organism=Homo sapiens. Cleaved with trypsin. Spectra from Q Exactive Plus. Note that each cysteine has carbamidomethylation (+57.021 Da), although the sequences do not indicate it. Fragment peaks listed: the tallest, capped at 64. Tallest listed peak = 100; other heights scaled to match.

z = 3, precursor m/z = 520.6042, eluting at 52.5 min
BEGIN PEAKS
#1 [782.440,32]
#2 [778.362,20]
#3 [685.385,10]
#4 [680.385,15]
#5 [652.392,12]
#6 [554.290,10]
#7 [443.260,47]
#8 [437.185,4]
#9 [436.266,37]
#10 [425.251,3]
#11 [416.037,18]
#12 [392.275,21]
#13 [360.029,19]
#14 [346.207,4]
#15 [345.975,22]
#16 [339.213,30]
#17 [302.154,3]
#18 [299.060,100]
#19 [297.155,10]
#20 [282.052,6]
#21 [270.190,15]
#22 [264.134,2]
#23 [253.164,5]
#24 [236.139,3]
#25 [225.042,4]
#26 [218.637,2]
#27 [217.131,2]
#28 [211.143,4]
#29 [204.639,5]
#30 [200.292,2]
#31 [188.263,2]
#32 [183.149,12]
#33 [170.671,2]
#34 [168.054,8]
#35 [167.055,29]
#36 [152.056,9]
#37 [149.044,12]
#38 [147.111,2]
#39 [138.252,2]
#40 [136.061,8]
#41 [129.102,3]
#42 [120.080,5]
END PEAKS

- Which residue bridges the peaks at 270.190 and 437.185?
  The interval measures 166.995 and matches serine (S) with phosphorylation, residue mass 166.998.

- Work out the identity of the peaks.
  147.111 y1, 346.207 y3, 443.260 y4, 685.385 y6, 782.440 y7, 270.190 b2, 437.185 b3, 778.362 b6, 129.102 y1-H2O, 425.251 y4-H2O, 554.290 y5-H2O, 253.164 b2-NH3, 339.213 b3-H3PO4, 436.266 b4-H3PO4, 218.637 b4-H3PO4++, 680.385 b6-H3PO4, 183.149 internal PL-CO, 211.143 internal PL, 297.155 internal PAQ, 120.080 imm F

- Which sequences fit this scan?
  RLS[Phospho]PPFPLEPAQK (very strong, 99%)

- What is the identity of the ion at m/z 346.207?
  m/z 346.207 corresponds to y3, i.e. the last 3 residues (AQK), charge 1+.

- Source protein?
  Exophilin-5 (EXPH5, Q8NEV8), residues 1751 to 1763.